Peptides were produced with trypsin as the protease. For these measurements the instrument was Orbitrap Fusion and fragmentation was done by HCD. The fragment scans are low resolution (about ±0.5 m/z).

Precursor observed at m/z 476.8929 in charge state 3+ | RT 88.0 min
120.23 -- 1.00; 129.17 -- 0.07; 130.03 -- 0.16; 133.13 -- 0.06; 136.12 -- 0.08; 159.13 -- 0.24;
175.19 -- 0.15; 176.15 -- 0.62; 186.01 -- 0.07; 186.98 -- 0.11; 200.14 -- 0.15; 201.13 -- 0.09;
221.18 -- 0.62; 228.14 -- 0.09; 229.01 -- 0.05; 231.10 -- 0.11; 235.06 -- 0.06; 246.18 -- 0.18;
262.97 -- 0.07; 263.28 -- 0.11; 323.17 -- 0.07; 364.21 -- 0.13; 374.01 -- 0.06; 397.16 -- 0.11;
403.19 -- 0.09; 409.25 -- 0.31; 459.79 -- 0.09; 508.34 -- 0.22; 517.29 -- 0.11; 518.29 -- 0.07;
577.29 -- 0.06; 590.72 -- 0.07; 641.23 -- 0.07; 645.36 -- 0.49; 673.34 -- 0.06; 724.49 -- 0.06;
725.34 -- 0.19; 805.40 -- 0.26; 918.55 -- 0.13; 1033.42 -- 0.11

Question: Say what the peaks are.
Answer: 120.23: immonium F, 136.12: immonium Y, 175.19: y1, 221.18: a2, 228.14: y2-18, 231.10: b2-18, 246.18: y2, 323.17: y5^2, 403.19: y6^2, 409.25: y3, 459.79: y7^2, 508.34: y4, 517.29: y8^2, 590.72: y9^2, 641.23: y10^2, 645.36: y5, 805.40: y6, 918.55: y7, 1033.42: y8

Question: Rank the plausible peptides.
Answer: FTFDLC(+57.02)HVYAR (confidence 0.99)

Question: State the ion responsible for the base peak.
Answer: Peak at m/z 120.23, assigned immonium F: the immonium ion of phenylalanine.

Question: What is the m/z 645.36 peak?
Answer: m/z 645.36 is due to y5, that is, the last 5 residues (HVYAR), charge 1+.

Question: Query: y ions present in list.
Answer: y1, y2, y3, y4, y5, y6, y7, y8, y9 and y10.

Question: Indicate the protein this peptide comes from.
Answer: Piwi domain-containing protein (AB1Y20_012159, A0AB34IMP5), residues 960 to 970; it is shared, with other genes numbering 1.